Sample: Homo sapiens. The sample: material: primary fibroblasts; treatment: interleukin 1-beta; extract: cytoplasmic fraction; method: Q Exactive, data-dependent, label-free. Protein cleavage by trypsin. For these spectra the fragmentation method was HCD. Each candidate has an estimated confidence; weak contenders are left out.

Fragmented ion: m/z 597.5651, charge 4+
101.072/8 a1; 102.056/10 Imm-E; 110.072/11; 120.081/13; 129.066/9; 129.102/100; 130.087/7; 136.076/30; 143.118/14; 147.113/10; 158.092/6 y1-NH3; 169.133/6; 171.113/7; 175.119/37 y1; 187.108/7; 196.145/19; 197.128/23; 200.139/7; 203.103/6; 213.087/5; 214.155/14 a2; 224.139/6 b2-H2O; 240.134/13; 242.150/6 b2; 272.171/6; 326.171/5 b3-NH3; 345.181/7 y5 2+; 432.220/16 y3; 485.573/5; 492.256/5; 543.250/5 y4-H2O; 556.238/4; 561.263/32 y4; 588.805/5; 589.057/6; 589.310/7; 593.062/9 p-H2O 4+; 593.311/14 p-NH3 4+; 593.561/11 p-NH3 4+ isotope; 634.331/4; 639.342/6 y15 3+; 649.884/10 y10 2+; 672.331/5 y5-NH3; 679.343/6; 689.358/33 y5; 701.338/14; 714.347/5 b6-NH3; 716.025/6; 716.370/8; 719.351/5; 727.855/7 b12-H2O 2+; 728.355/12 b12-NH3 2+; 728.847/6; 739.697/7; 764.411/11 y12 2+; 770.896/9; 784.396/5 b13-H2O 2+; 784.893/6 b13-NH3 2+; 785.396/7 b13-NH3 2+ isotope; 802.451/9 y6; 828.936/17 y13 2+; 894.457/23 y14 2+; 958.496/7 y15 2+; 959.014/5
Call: QLTEKMENDRVQLLKEQER
ID confidence: very strong, 99%
Error: +1.6 ppm; Intensity explained: 47%; From protein: Guanylate-binding protein 1 (GBP1, P32455); Location: 530-548; Precursor neutral mass: 2386.231 Da; Residues whose order the peaks leave open: Q1-L2, T3-E4, N8-D9, R10-L13, Q17-E18